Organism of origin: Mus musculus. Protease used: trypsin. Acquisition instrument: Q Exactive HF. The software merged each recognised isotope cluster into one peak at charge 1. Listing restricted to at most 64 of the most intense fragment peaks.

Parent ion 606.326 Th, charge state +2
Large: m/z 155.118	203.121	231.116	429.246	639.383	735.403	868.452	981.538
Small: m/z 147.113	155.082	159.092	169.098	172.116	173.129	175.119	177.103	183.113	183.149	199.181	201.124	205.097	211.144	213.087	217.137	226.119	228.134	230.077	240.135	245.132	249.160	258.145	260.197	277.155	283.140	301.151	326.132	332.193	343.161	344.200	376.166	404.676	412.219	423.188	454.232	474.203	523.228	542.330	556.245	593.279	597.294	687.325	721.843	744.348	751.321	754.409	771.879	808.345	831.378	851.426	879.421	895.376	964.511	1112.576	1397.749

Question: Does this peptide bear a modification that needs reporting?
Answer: Nope.

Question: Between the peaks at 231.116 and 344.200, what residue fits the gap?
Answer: Taking the difference yields 113.084, in agreement with leucine or isoleucine (L/I), residue mass 113.084.

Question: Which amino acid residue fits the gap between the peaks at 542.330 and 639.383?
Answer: Taking the difference yields 97.053, in agreement with proline (P), residue mass 97.053.

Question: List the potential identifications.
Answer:
1) VMLNDPLPGQK	0.99

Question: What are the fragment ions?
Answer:
m/z 147.113: y(1)
m/z 155.082: int(PG)
m/z 183.149: int(PL-CO)
m/z 203.121: a(2)
m/z 211.144: int(PL)
m/z 213.087: int(DP)
m/z 217.137: int(ML-CO)
m/z 228.134: int(LN)
m/z 230.077: int(ND)
m/z 231.116: b(2)
m/z 245.132: int(ML)
m/z 258.145: y(2)-NH3
m/z 283.140: int(PGQ)
m/z 332.193: y(3)
m/z 343.161: int(LND)
m/z 344.200: b(3)
m/z 412.219: y(4)-NH3
m/z 429.246: y(4)
m/z 474.203: int(MLND)
m/z 542.330: y(5)
m/z 556.245: b(5)-NH3
m/z 639.383: y(6)
m/z 754.409: y(7)
m/z 851.426: y(8)-NH3
m/z 868.452: y(8)
m/z 964.511: y(9)-NH3
m/z 981.538: y(9)
m/z 1112.576: y(10)

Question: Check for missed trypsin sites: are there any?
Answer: No.

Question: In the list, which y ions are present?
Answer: y1, y3, y4, y5, y6, y7, y8, y9 and y10.

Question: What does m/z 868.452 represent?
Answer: It is y(8) at m/z 868.452: the last 8 residues (NDPLPGQK), charge 1+.